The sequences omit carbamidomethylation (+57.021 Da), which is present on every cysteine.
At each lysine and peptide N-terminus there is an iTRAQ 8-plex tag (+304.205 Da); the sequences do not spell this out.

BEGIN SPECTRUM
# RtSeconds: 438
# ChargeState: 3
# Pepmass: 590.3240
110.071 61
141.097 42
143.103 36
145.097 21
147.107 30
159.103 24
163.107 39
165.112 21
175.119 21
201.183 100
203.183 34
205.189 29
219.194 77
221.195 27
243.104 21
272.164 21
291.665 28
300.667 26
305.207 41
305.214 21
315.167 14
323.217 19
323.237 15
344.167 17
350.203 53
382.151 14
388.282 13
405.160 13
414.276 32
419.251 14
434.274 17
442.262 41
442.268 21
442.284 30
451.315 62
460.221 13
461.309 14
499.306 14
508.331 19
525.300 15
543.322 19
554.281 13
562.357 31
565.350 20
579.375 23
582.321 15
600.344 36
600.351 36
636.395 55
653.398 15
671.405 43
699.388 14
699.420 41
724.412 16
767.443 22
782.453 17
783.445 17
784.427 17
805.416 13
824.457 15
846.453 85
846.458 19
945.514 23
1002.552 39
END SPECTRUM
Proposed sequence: HTGVM(+15.99)VGMGQK (0.99)
Precursor error: -4.7 ppm; Explained intensity: 40%; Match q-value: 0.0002
Peak identities:
  846.453 b5+
  451.315 y1+
  110.071 immonium H
  636.395 y3+
  350.203 b4++
  699.420 b4+
  1002.552 b7+
  600.344 b3+
  414.276 a1+
  562.357 y2-NH3+
  291.665 b3-H2O++
  945.514 b6+
  579.375 y2+
  767.443 y4+
  272.164 b2++
  305.214 intact tag
  442.268 b1+
  543.322 b2+
  782.453 b5-CH4SO+
  582.321 b3-H2O+
  824.457 y5+
  525.300 b2-H2O+

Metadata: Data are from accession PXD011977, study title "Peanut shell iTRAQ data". Sample species: Arachis hypogaea. The protein sample was treated with trypsin for digestion. Measured on TripleTOF 5600.